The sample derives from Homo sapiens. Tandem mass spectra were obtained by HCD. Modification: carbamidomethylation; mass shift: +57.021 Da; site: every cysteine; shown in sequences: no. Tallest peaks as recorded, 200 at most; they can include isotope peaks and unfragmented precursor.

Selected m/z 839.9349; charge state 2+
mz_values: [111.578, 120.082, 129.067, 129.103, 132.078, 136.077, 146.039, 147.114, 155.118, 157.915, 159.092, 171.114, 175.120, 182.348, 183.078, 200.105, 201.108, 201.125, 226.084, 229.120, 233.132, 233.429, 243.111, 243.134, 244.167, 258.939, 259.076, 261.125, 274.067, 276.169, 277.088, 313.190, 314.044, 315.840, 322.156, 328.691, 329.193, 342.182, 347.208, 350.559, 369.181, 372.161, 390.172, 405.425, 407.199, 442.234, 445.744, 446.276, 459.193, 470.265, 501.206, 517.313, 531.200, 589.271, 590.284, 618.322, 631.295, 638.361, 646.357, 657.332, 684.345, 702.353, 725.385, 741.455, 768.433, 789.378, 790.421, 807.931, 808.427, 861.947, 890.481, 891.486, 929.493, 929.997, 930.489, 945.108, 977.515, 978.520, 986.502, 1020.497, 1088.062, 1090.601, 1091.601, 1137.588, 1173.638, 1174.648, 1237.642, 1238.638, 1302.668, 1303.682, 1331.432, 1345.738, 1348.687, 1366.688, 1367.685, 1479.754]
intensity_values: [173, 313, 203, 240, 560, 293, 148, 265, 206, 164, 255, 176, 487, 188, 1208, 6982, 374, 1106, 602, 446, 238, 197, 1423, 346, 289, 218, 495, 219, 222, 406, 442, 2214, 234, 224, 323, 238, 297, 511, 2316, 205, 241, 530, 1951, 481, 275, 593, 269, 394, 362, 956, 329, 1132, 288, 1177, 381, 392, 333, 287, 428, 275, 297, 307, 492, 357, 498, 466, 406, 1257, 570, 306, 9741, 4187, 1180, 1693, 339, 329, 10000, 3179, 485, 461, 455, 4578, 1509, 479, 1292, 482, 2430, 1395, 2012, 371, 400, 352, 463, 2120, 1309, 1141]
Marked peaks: {"175.120": "y1", "276.169": "y2", "347.208": "y3", "446.276": "y4", "517.313": "y5", "646.357": "y6", "890.481": "y8", "445.744": "y8(2+)", "977.515": "y9", "1090.601": "y10", "1237.642": "y11", "1366.688": "y12", "1479.754": "y13", "200.105": "b2", "313.190": "b3", "442.234": "b4", "589.271": "b5", "702.353": "b6", "329.193": "y3-H2O", "1173.638": "y11-CH4SO", "183.078": "b2-NH3", "684.345": "b6-H2O", "725.385": "b7-CH4SO", "807.931": "precursor-CH4SO(2+)", "171.114": "AV internal", "201.125": "LS internal", "243.134": "IE internal", "259.076": "EM(ox)-H2O internal", "277.088": "EM(ox) internal", "372.161": "IEM(ox)-H2O internal", "390.172": "IEM(ox) internal", "120.082": "Imm-F", "201.108": "b2 M+1", "808.427": "precursor-CH4SO(2+) M+1", "891.486": "y8 M+1", "978.520": "y9 M+1", "1091.601": "y10 M+1", "1174.648": "y11-CH4SO M+1", "1238.638": "y11 M+1", "1367.685": "y12 M+1"}
Sequences that fit:
- AQIEM(ox)LSPFEAVATR [99%]
Mods: oxidation on M5
Intensity explained: 74%
Cleavages seen: 12 of 14
Residues the ladder does not order: A1-Q2, P8-F9